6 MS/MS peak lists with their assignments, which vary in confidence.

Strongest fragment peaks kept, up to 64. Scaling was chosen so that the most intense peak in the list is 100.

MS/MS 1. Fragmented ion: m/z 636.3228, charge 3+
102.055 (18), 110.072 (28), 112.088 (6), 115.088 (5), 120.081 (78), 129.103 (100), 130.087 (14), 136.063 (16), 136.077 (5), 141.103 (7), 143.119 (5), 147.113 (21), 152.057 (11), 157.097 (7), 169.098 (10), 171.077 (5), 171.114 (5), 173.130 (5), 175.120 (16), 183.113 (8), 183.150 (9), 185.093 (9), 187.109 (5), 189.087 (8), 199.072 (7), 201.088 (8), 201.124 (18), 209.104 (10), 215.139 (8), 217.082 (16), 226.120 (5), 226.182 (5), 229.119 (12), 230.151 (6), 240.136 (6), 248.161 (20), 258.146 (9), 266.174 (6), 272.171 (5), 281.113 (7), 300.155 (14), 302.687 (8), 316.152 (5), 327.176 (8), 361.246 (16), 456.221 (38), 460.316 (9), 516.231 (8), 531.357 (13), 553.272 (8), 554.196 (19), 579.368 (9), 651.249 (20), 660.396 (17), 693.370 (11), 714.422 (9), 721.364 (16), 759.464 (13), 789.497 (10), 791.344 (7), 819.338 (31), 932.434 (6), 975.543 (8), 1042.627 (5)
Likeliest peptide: RTS(+79.97)EPPALSEVEAVLTK (prob. 60%); alternatively RT(+79.97)SEPPALSEVEAVLTK (prob. 35%)
Positional isomers that this scan does not fully resolve.
Neutral mass: 1905.947 Da
Identified fragments (best match):
mz,ion
102.055,imm(E)
112.088,imm(R-17)
129.103,y(1)-18
130.087,y(1)-17
147.113,y(1)
230.151,y(2)-18
248.161,y(2)
266.174,y(5)^2
300.155,int. VEA
316.152,int. SEV
327.176,b(3)-98
361.246,y(3)
456.221,b(4)-98
460.316,y(4)
531.357,y(5)
553.272,b(5)-98
554.196,b(4)
651.249,b(5)
660.396,y(6)
721.364,b(7)-98
759.464,y(7)
791.344,a(7)
819.338,b(7)
932.434,b(8)
975.543,y(9)

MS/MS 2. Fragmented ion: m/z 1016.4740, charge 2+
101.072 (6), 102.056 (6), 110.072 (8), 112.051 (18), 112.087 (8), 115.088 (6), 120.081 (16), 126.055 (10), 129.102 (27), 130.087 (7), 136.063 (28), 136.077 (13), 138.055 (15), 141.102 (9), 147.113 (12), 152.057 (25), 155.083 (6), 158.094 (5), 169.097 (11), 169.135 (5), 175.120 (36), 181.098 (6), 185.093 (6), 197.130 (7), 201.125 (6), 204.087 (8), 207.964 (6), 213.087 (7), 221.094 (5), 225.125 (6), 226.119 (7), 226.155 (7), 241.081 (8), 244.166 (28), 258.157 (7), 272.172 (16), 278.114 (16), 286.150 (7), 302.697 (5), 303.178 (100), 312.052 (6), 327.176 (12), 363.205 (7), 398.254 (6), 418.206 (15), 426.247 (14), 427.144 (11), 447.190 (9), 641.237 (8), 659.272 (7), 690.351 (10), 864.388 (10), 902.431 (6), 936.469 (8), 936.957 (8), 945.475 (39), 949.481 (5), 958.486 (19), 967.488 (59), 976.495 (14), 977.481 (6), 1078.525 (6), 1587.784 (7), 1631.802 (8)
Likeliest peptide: RTS(+79.97)VSTIETLPAYDDQR (prob. 85%)
Precursor mass error: +1.2 ppm | Bonds covered: 7 of 16 | Neutral mass: 2030.933 Da
Identified fragments:
mz,ion
101.072,imm(Q)
102.056,imm(E)
112.087,imm(R-17)
136.077,imm(Y)
158.094,y(1)-17
175.120,y(1)
258.157,b(2)
286.150,y(2)-17
303.178,y(2)
327.176,b(3)-98
418.206,y(3)
426.247,b(4)-98
447.190,int. PAYD
864.388,y(7)
967.488,prec-98^2
977.481,y(8)
1078.525,y(9)
1631.802,b(15)-98

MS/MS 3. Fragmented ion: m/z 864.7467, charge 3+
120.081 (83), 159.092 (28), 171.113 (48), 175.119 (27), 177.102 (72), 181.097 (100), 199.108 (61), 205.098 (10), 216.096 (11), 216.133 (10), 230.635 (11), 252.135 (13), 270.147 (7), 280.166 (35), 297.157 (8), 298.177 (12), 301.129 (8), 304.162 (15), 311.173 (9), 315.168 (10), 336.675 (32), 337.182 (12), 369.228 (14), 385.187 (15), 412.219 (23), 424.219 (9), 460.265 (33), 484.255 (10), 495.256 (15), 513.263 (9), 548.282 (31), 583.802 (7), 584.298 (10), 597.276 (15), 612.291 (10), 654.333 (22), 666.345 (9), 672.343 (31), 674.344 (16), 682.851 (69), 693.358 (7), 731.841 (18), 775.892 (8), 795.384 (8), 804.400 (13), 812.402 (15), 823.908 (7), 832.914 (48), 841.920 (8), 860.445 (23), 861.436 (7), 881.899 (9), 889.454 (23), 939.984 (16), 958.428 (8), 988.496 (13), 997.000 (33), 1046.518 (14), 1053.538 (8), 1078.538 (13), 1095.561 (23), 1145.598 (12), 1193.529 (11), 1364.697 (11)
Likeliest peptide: GFPTVNTLGGWPTAPSVGT(+79.97)PDRER (prob. 90%); alternatively GFPTVNTLGGWPTAPS(+79.97)VGTPDRER (prob. 10%)
Positional isomers that this scan does not fully resolve.
Precursor mass error: +0.5 ppm | Bonds covered: 8 of 23 | Neutral mass: 2591.218 Da
Identified fragments (best match):
mz,ion
120.081,imm(F)
159.092,imm(W)
171.113,int. LG
175.119,y(1)
177.102,a(2)
181.097,int. PT-18
199.108,int. PT
205.098,b(2)
216.096,int. NT
230.635,y(3)^2
252.135,int. PTA-18
270.147,int. PTA
280.166,int. PTV-18
297.157,int. TVN-18
298.177,int. PTV
301.129,int. GGW
304.162,y(2)
315.168,int. TVN
336.675,y(5)^2
385.187,b(4)-18
412.219,int. PTVN
460.265,y(3)
484.255,b(5)-18
548.282,y(10)-98^2
583.802,y(11)-98^2
597.276,y(10)^2
654.333,y(5)-18
672.343,y(5)
682.851,y(13)-98^2
731.841,y(13)^2
775.892,y(14)-98^2
804.400,y(15)-98^2
812.402,y(7)-98
832.914,y(16)-98^2
881.899,y(16)^2
889.454,y(17)-98^2
939.984,y(18)-98^2
997.000,y(19)-98^2
1095.561,y(10)-98
1193.529,y(10)
1364.697,y(13)-98

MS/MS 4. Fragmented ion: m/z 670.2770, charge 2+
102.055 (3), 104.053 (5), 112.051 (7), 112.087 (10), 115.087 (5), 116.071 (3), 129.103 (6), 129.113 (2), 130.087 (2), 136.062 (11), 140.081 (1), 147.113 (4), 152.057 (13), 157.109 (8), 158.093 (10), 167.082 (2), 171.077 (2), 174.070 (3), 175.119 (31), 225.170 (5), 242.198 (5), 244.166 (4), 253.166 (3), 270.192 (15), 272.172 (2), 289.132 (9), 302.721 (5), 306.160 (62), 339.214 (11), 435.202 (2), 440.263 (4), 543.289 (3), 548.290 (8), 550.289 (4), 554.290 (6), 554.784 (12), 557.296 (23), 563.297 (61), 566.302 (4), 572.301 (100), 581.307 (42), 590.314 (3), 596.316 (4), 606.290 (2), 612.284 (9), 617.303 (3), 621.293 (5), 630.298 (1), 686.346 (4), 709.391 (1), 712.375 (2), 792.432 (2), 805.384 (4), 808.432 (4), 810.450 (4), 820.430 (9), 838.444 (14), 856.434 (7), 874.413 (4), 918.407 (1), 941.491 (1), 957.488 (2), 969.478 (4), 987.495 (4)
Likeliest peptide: RLS(+79.97)TSS(+79.97)IEMR (prob. 80%); alternatively RLS(+79.97)TS(+79.97)SIEMR (prob. 15%)
Positional isomers that this scan does not fully resolve.
Neutral mass: 1338.539 Da
Identified fragments (best match):
mz,ion
102.055,imm(E)
104.053,imm(M)
112.087,imm(R-17)
129.113,a(1)
157.109,y(1)-18
158.093,y(1)-17
175.119,y(1)
242.198,a(2)
253.166,b(2)-17
270.192,b(2)
289.132,y(2)-17
306.160,y(2)
339.214,b(3)-98
435.202,y(3)
440.263,b(4)-98
548.290,y(4)
617.303,y(5)-98
621.293,prec-98^2
805.384,y(7)-98

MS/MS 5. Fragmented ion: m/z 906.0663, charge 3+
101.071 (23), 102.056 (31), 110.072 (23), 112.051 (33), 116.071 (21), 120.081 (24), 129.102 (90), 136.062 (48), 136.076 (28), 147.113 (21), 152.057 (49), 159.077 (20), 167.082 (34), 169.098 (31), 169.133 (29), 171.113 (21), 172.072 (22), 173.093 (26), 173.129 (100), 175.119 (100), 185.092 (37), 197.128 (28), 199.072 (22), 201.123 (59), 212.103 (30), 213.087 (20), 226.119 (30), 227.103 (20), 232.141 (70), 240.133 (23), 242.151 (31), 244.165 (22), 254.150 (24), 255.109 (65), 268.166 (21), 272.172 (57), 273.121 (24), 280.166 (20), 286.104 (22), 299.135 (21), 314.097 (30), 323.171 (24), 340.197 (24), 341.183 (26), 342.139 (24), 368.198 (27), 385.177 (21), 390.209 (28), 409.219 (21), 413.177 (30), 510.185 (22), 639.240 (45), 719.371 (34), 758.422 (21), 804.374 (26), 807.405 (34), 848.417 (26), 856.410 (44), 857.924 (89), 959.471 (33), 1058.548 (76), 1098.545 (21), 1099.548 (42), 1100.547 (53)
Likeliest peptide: GNTLASIASVPSNNPS(+79.97)S(+79.97)PTQSHFSR (prob. 15%); alternatively GNTLASIAS(+79.97)VPSNNPSS(+79.97)PTQSHFSR (prob. 5%); alternatively GNTLAS(+79.97)IASVPSNNPSS(+79.97)PTQSHFSR (prob. 5%); alternatively GNTLAS(+79.97)IAS(+79.97)VPSNNPSSPTQSHFSR (prob. 5%)
Positional isomers that this scan does not fully resolve.
Neutral mass: 2715.177 Da
Identified fragments (best match):
mz,ion
101.071,imm(Q)
110.072,imm(H)
120.081,imm(F)
172.072,b(2)
175.119,y(1)
255.109,b(3)-18
273.121,b(3)
368.198,b(4)-18
409.219,y(3)
959.471,y(8)

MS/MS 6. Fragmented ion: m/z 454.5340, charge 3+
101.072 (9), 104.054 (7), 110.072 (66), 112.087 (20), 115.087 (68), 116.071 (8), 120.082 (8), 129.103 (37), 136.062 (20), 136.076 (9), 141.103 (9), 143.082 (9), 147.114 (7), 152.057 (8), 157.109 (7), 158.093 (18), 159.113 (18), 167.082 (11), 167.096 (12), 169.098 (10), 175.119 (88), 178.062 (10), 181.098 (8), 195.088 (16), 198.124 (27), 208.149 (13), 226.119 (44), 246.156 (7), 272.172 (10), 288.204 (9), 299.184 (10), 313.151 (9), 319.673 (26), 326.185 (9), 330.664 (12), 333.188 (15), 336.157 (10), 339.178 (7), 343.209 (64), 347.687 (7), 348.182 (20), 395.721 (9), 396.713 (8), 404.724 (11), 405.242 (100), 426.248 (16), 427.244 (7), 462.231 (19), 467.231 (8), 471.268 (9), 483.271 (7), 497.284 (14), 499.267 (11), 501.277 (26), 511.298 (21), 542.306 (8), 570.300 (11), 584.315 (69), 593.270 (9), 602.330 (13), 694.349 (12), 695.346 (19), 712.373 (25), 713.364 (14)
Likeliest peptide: RTASTAT(+79.97)MESAR (prob. 30%); alternatively RTAS(+79.97)TATMESAR (prob. 25%); alternatively RTAST(+79.97)ATMESAR (prob. 25%); alternatively RT(+79.97)ASTATMESAR (prob. 10%)
Positional isomers that this scan does not fully resolve.
Neutral mass: 1360.580 Da
Identified fragments (best match):
mz,ion
104.054,imm(M)
112.087,imm(R-17)
157.109,y(1)-18
158.093,y(1)-17
167.096,y(3)^2
175.119,y(1)
246.156,y(2)
333.188,y(3)
462.231,y(4)
499.267,b(5)-18
570.300,b(6)-18
593.270,y(5)

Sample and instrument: The sample derives from Neurospora crassa. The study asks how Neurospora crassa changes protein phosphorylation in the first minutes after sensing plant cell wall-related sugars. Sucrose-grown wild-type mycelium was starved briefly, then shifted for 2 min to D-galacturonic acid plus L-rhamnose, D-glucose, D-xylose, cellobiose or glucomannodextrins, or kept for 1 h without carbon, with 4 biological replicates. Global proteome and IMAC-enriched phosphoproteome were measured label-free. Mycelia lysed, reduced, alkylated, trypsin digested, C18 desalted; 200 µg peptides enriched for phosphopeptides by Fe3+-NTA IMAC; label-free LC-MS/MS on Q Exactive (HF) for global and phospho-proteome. Digest: trypsin.